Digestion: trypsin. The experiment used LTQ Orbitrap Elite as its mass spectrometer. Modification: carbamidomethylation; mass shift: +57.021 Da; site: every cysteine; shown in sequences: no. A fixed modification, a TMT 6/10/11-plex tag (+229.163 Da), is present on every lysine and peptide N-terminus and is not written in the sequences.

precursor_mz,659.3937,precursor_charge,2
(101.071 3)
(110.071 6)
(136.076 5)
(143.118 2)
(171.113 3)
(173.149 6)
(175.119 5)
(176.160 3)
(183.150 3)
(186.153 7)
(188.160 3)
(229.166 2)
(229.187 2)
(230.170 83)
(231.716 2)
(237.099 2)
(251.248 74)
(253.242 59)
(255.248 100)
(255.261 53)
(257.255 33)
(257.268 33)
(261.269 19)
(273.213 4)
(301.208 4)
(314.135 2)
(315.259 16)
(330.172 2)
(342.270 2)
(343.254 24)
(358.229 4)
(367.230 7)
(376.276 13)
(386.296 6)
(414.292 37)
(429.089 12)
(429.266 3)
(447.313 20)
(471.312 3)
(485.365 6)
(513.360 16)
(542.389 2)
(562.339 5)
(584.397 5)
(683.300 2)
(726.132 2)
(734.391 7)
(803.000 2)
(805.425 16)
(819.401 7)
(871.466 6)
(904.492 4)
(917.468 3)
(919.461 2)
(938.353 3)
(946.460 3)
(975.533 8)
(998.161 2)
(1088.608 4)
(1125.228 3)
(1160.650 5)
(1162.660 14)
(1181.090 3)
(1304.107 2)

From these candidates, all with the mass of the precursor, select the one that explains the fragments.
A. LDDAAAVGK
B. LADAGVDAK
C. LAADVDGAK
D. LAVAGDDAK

Answer: D

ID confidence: confident, 99%
Marked peaks: {"230.170": "cleaved tag", "315.259": "a1", "343.254": "b1", "376.276": "y1", "386.296": "a2", "414.292": "b2", "447.313": "y2", "485.365": "a3", "513.360": "b3", "562.339": "y3", "584.397": "b4", "734.391": "y5", "805.425": "y6", "871.466": "b7", "904.492": "y7", "975.533": "y8"}